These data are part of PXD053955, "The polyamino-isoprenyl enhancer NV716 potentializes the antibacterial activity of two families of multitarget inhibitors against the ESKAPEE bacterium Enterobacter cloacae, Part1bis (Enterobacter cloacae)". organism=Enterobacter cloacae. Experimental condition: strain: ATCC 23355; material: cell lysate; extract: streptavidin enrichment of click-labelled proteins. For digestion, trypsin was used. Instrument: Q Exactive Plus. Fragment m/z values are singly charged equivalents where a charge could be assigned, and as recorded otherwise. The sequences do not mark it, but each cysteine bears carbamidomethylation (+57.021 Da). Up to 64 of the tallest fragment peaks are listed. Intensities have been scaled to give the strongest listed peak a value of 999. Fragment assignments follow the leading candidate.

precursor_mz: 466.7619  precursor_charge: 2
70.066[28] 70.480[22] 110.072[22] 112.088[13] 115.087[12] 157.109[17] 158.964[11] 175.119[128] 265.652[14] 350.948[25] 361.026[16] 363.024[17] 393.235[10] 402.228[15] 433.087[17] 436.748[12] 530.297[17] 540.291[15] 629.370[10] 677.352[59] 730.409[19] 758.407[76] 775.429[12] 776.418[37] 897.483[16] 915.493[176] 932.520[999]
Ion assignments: 175.12 = y1; 540.29 = y4; 677.35 = y5; 776.42 = y6; 393.24 = b3; 530.30 = b4; 265.65 = b4^2+; 629.37 = b5; 758.41 = b6; 157.11 = y1-H2O; 730.41 = a6; 932.52 = prec; 110.07 = imm(H); 112.09 = imm(R-NH3)
Sequence: RVHHVER, probability 0.99
Chemical formula: C39H65N17O10
Calculated monoisotopic mass: 931.5100 Da
Precursor error: -0.8 ppm
Share of listed intensity explained: 79%
Backbone bonds with an ion: 6 of 6
Observed mass: 931.509 Da
Residues whose order the peaks leave open: none